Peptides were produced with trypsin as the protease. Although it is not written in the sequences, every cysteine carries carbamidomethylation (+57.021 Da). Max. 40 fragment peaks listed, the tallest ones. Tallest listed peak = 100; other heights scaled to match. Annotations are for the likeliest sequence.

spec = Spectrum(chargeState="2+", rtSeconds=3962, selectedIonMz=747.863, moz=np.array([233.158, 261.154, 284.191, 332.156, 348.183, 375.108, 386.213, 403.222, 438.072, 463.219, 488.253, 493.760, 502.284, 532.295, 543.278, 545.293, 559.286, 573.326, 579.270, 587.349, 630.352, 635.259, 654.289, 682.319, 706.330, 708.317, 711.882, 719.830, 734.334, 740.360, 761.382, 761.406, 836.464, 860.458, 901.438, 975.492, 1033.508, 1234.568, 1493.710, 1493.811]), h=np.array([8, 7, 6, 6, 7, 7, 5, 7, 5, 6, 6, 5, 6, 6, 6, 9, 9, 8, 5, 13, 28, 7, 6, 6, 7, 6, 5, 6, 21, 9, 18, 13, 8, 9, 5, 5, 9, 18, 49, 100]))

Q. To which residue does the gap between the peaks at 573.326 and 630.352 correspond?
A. The distance between the peaks is 57.026, which fits the residue mass of glycine (G), 57.021.

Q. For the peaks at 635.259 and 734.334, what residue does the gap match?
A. The difference is 99.075, which corresponds to valine (V), residue mass 99.068.

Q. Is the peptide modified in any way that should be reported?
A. None to report.

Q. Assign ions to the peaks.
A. 403.222 = y3 +LDR | 573.326 = y5 +AV | 630.352 = y6 +G | 761.406 = y7 +M | 860.458 = y8 +V | 975.492 = y9 +D | 488.253 = y9^2 | 1234.568 = y12 +SDG | 463.219 = b4 | 635.259 = b6 +GD | 734.334 = b7 +V | 682.319 = y13-H2O^2

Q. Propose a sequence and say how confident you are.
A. LFSDGDVMGAVLDR (confidence 99%)

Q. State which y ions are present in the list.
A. y3, y5, y6, y7, y8, y9 and y12.

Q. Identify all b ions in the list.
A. b4, b6 and b7.